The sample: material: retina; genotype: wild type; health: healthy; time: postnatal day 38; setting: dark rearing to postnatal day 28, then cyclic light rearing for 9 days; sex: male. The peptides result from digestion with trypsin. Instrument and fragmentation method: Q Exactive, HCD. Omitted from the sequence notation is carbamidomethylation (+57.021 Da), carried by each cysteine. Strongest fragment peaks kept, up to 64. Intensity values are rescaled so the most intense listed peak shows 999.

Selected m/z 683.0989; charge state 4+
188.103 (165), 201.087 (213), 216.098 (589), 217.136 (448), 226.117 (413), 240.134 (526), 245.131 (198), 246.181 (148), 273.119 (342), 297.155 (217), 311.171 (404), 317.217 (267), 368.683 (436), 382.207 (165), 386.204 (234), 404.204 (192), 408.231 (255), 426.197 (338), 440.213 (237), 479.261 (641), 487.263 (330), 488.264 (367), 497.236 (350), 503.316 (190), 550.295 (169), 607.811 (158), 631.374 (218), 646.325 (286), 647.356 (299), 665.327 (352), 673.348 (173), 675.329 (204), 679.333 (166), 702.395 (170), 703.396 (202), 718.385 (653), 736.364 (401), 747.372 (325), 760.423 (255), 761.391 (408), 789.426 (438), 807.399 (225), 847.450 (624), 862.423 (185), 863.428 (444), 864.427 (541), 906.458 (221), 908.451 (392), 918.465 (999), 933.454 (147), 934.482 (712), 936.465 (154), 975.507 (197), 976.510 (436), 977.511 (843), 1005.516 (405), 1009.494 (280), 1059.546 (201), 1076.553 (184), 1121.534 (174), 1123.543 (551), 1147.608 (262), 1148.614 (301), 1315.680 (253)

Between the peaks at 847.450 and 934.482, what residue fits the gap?
Observed difference: 87.032. Matching residue: serine (S). Residue mass: 87.032.

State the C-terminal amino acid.
K = lysine.

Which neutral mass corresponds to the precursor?
Multiplying (m/z − 1.00728) by 4 gives a neutral mass of 2728.366 Da.

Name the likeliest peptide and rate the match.
APAPAAPAAAEPQAEAPAAAASSEQSVAVK [0.99]

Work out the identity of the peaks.
918.465 [b11] | 934.482 [y9] | 718.385 [b9] | 479.261 [b6] | 847.450 [y8] | 240.134 [b3] | 789.426 [b10] | 1005.516 [y10] | 311.171 [int APAA] | 497.236 [int PQAEA] | 426.197 [int AEPQ] | 647.356 [b8] | 317.217 [y3] | 760.423 [y7] | 1315.680 [y14] | 440.213 [int PAAAE] | 386.204 [int QSVA] | 906.458 [y19^2] | 631.374 [y6] | 297.155 [int PQA] | 503.316 [y5] | 1076.553 [y11] | 382.207 [int PAAAA] | 246.181 [y2]